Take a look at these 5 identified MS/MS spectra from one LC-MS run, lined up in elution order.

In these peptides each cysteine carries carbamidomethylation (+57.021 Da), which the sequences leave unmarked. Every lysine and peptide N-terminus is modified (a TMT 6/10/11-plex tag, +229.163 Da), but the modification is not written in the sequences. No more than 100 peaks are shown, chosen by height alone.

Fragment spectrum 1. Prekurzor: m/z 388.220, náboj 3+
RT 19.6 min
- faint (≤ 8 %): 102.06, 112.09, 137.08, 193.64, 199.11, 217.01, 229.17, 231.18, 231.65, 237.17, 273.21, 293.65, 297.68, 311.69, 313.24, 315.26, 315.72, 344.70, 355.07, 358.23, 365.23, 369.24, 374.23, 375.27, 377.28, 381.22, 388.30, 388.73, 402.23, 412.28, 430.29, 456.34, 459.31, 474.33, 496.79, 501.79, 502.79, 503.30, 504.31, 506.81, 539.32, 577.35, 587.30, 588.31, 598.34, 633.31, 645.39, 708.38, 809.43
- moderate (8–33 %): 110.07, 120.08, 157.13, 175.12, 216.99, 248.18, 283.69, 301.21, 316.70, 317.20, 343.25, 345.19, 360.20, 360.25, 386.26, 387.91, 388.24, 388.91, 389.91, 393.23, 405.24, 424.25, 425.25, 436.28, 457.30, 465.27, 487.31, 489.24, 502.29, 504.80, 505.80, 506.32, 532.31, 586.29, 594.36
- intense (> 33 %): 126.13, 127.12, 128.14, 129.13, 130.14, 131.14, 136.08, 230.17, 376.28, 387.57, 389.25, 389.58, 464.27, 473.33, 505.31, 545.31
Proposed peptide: AYIPEGQR - high
Mods: only the fixed ones
Explained intensity: 39%
Bond coverage: 6 of 7
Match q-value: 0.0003
Peak annotations:
m/z 175.12: y1
m/z 360.20: y3
m/z 489.24: y4
m/z 586.29: y5
m/z 293.65: y5++
m/z 301.21: b1
m/z 464.27: b2
m/z 577.35: b3
m/z 273.21: a1
m/z 436.28: a2
m/z 102.06: imm. E
m/z 112.09: imm. R-NH3
m/z 136.08: imm. Y
m/z 230.17: cleaved tag
m/z 126.13: tag reporter
m/z 127.12: tag reporter
m/z 128.14: tag reporter
m/z 129.13: tag reporter
m/z 130.14: tag reporter
m/z 131.14: tag reporter
m/z 137.08: imm. Y iso1
m/z 231.18: cleaved tag iso1
m/z 465.27: b2 iso1

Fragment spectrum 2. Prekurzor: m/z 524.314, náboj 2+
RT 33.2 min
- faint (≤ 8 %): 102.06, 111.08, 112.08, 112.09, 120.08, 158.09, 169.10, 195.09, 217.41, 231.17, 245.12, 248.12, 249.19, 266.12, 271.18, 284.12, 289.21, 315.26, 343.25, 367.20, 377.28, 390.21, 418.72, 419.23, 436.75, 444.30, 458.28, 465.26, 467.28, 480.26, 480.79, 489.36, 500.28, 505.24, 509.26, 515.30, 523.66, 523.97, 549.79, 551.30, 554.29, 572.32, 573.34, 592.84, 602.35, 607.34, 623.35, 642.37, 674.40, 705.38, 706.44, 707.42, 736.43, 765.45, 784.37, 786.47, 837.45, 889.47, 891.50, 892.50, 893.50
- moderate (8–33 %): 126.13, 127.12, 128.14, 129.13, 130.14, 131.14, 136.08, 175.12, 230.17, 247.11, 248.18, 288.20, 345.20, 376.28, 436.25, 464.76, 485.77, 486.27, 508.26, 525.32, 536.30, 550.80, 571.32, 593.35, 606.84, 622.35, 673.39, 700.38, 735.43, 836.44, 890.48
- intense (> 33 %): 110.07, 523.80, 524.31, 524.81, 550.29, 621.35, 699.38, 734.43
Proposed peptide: ICVALSR - fairly high
Mods: only the fixed ones
Explained intensity: 34%
Bond coverage: 5 of 6
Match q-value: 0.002
Peak annotations:
m/z 175.12: y1
m/z 705.38: y6
m/z 343.25: b1
m/z 602.35: b3
m/z 673.39: b4
m/z 786.47: b5
m/z 158.09: y1-NH3
m/z 245.12: y2-NH3
m/z 315.26: a1
m/z 515.30: precursor-H2O++
m/z 524.31: precursor++
m/z 112.09: imm. R-NH3
m/z 230.17: cleaved tag
m/z 126.13: tag reporter
m/z 127.12: tag reporter
m/z 128.14: tag reporter
m/z 129.13: tag reporter
m/z 130.14: tag reporter
m/z 131.14: tag reporter
m/z 231.17: cleaved tag iso1
m/z 524.81: precursor++ iso1
m/z 674.40: b4 iso1

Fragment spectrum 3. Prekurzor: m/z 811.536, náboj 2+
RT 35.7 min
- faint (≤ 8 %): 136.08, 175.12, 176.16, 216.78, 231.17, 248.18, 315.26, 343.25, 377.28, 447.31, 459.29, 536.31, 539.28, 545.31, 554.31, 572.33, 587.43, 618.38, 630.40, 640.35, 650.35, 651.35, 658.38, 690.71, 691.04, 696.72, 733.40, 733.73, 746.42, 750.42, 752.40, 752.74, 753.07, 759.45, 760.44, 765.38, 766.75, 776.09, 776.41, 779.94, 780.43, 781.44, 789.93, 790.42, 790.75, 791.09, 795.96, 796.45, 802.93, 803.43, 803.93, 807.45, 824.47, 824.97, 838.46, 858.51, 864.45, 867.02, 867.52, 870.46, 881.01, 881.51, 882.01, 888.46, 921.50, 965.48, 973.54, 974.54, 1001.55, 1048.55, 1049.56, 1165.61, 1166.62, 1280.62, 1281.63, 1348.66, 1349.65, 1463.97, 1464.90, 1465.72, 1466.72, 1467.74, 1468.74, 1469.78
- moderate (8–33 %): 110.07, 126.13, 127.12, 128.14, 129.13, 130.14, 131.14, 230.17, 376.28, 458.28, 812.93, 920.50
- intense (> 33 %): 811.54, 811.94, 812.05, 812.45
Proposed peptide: KAYGLALAK - fairly high
Mods: only the fixed ones
Explained intensity: 21%
Bond coverage: 3 of 8
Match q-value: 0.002
Peak annotations:
m/z 376.28: y1
m/z 447.31: y2
m/z 587.43: b1
m/z 136.08: imm. Y
m/z 230.17: cleaved tag
m/z 126.13: tag reporter
m/z 127.12: tag reporter
m/z 128.14: tag reporter
m/z 129.13: tag reporter
m/z 130.14: tag reporter
m/z 131.14: tag reporter
m/z 231.17: cleaved tag iso1
m/z 377.28: y1 iso1

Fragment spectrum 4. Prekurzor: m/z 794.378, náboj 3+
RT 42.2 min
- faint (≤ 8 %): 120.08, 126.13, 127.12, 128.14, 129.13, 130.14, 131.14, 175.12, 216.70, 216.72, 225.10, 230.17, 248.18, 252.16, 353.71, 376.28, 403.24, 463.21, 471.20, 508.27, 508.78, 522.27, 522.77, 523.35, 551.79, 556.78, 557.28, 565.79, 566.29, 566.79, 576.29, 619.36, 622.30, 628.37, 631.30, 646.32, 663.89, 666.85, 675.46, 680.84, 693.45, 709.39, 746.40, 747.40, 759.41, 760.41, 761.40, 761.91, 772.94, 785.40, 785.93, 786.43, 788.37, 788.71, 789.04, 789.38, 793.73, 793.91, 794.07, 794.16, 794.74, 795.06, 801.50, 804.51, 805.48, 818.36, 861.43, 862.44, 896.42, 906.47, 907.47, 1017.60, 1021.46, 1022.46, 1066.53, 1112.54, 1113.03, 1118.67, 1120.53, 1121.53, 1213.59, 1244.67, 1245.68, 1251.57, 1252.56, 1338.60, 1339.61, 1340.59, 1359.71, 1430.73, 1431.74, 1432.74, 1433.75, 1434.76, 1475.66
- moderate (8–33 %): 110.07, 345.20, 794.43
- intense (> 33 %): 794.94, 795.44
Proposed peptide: QQCLFHSMVCDGIIQCR - high
Mods: only the fixed ones
Explained intensity: 35%
Bond coverage: 13 of 16
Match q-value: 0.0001
Peak annotations:
m/z 175.12: y1
m/z 463.21: y3
m/z 576.29: y4
m/z 345.20: y5++
m/z 746.40: y6
m/z 861.43: y7
m/z 1021.46: y8
m/z 1120.53: y9
m/z 1251.57: y10
m/z 1338.60: y11
m/z 1475.66: y12
m/z 646.32: b3
m/z 759.41: b4
m/z 906.47: b5
m/z 522.27: b6++
m/z 565.79: b7++
m/z 631.30: b8++
m/z 680.84: b9++
m/z 818.36: b11++
m/z 1112.54: b7-H2O
m/z 556.78: b7-H2O++
m/z 622.30: b8-H2O++
m/z 788.37: precursor-H2O+++
m/z 225.10: internal HS
m/z 110.07: imm. H
m/z 120.08: imm. F
m/z 230.17: cleaved tag
m/z 126.13: tag reporter
m/z 127.12: tag reporter
m/z 128.14: tag reporter
m/z 129.13: tag reporter
m/z 130.14: tag reporter
m/z 131.14: tag reporter
m/z 522.77: b6++ iso1
m/z 557.28: b7-H2O++ iso1
m/z 566.29: b7++ iso1
m/z 566.79: b7++ iso2
m/z 747.40: y6 iso1
m/z 760.41: b4 iso1
m/z 862.44: y7 iso1
m/z 907.47: b5 iso1
m/z 1022.46: y8 iso1
m/z 1121.53: y9 iso1
m/z 1339.61: y11 iso1

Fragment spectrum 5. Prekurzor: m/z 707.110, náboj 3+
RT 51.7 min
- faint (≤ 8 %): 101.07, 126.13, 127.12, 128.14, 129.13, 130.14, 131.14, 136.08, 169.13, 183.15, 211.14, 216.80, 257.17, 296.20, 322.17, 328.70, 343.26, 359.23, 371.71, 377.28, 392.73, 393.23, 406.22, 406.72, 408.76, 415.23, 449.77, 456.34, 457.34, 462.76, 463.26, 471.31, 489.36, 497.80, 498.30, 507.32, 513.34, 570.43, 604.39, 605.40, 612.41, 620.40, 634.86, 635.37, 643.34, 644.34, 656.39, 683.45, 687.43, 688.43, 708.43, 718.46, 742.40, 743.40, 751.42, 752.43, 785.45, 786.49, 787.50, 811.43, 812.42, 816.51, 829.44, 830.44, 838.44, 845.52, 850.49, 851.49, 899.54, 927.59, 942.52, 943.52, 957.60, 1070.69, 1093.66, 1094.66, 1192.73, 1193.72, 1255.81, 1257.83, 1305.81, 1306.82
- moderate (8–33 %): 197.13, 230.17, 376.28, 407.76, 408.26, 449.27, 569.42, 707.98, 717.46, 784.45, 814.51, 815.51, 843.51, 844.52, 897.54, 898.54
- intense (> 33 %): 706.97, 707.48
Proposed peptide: LQGQQLPVVLPPIMK - high
Mods: only the fixed ones
Explained intensity: 42%
Bond coverage: 12 of 14
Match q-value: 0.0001
Peak annotations:
m/z 376.28: y1
m/z 507.32: y2
m/z 620.40: y3
m/z 717.46: y4
m/z 359.23: y4++
m/z 814.51: y5
m/z 407.76: y5++
m/z 927.59: y6
m/z 343.26: b1
m/z 471.31: b2
m/z 656.39: b4
m/z 784.45: b5
m/z 897.54: b6
m/z 1093.66: b8
m/z 1192.73: b9
m/z 1305.81: b10
m/z 296.20: internal PVV
m/z 101.07: imm. Q
m/z 230.17: cleaved tag
m/z 126.13: tag reporter
m/z 127.12: tag reporter
m/z 128.14: tag reporter
m/z 129.13: tag reporter
m/z 130.14: tag reporter
m/z 131.14: tag reporter
m/z 377.28: y1 iso1
m/z 408.26: y5++ iso1
m/z 408.76: y5++ iso2
m/z 718.46: y4 iso1
m/z 785.45: b5 iso1
m/z 815.51: y5 iso1
m/z 816.51: y5 iso2
m/z 898.54: b6 iso1
m/z 899.54: b6 iso2
m/z 1094.66: b8 iso1
m/z 1193.72: b9 iso1
m/z 1306.82: b10 iso1

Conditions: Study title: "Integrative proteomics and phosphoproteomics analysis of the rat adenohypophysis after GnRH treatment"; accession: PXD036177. Sampled organism(s): Rattus norvegicus. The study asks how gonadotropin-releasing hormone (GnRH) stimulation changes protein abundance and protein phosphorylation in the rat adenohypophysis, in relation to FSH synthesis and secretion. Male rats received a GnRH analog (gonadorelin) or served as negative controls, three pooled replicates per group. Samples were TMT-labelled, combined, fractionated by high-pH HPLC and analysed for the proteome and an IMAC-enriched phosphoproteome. Sample conditions: material: adenohypophysis; multiplexed conditions: negative control and GnRH (gonadorelin) treated. The digestion used trypsin. MS/MS on Q Exactive HF, fragmentation by HCD.